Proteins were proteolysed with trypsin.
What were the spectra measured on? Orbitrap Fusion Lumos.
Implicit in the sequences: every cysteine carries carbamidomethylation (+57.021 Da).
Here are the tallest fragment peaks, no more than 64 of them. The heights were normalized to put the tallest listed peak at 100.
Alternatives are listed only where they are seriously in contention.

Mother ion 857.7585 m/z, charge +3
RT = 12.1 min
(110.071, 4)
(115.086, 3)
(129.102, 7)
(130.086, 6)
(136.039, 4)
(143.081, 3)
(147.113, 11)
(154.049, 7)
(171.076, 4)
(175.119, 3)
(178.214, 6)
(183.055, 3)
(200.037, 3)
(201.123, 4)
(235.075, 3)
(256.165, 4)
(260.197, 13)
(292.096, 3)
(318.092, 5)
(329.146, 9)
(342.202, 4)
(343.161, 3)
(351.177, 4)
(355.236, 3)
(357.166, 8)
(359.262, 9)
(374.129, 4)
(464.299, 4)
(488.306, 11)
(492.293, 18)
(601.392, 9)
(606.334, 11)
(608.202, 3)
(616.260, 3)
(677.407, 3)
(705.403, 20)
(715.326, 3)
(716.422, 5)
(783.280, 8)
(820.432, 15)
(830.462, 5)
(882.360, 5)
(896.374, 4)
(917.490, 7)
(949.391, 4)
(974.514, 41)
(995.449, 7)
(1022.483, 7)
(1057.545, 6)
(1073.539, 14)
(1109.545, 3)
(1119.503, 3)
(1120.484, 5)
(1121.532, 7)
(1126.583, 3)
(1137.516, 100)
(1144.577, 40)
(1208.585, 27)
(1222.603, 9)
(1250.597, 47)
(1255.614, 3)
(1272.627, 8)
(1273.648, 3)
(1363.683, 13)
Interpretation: AAIVHNVDSDDLISM(+15.99)GSNDIEVLK
Confidence in the match: 99%
Not ruled out: none
PTMs: oxidation on M15
Explained intensity: 81%
Bonds covered: 20 of 23
Marked peaks:
(110.071, 4) imm(H)
(115.086, 3) a2
(129.102, 7) y1-18
(130.086, 6) y1-17
(136.039, 4) none
(143.081, 3) b2
(147.113, 11) y1
(154.049, 7) none
(171.076, 4) none
(175.119, 3) none
(178.214, 6) none
(183.055, 3) none
(200.037, 3) none
(201.123, 4) internal-IS
(235.075, 3) internal-SM(+15.99)
(256.165, 4) b3
(260.197, 13) y2
(292.096, 3) internal-SM(+15.99)G
(318.092, 5) internal-DSD
(329.146, 9) internal-NVD
(342.202, 4) internal-DLI
(343.161, 3) internal-NDI
(351.177, 4) internal-VHN
(355.236, 3) b4
(357.166, 8) none
(359.262, 9) y3
(374.129, 4) internal-GSND
(464.299, 4) a5
(488.306, 11) y4
(492.293, 18) b5
(601.392, 9) y5
(606.334, 11) b6
(608.202, 3) none
(616.260, 3) none
(677.407, 3) a7
(705.403, 20) b7
(715.326, 3) none
(716.422, 5) y6
(783.280, 8) none
(820.432, 15) b8
(830.462, 5) y7
(882.360, 5) none
(896.374, 4) none
(917.490, 7) y8
(949.391, 4) none
(974.514, 41) y9
(995.449, 7) none
(1022.483, 7) b10
(1057.545, 6) y10-64
(1073.539, 14) none
(1109.545, 3) none
(1119.503, 3) b11-18
(1120.484, 5) b11-17
(1121.532, 7) none
(1126.583, 3) none
(1137.516, 100) b11
(1144.577, 40) y11-64
(1208.585, 27) y11
(1222.603, 9) a12
(1250.597, 47) b12
(1255.614, 3) none
(1272.627, 8) none
(1273.648, 3) none
(1363.683, 13) b13